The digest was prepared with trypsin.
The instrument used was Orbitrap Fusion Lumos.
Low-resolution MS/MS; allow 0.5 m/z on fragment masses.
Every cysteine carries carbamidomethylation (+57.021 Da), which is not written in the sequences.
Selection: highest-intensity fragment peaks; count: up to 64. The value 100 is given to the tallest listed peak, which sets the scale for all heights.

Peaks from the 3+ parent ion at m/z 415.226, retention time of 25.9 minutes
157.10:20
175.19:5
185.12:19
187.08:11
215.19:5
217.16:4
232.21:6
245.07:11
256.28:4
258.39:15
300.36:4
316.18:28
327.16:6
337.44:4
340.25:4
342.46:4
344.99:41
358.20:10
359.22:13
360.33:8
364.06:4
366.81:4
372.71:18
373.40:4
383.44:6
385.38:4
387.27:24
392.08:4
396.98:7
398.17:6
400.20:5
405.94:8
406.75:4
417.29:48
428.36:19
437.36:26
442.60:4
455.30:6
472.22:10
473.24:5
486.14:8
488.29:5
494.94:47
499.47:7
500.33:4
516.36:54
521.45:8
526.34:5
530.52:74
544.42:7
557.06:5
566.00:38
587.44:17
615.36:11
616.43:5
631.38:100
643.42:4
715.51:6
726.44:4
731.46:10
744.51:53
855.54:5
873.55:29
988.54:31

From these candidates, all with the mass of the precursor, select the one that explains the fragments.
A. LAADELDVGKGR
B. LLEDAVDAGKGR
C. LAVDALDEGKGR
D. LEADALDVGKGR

Option A: LAADELDVGKGR. Matched ions (b and y): 19 for A, 8 for B, 8 for C and 12 for D.

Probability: 99%
Peaks accounted for: 157.10 (y_1-18 or a_2) | 175.19 (y_1) | 185.12 (b_2) | 215.19 (y_2-17) | 232.21 (y_2) | 256.28 (b_3) | 316.18 (y_6^2) | 372.71 (y_7^2) | 417.29 (y_4) | 428.36 (y_8-18^2) | 437.36 (y_8^2) | 472.22 (a_5) | 494.94 (y_9^2) | 516.36 (y_5) | 521.45 (y_10-18^2) | 530.52 (y_10^2) | 566.00 (y_11^2) | 631.38 (y_6) | 726.44 (y_7-18) | 744.51 (y_7) | 855.54 (y_8-18) | 873.55 (y_8) | 988.54 (y_9)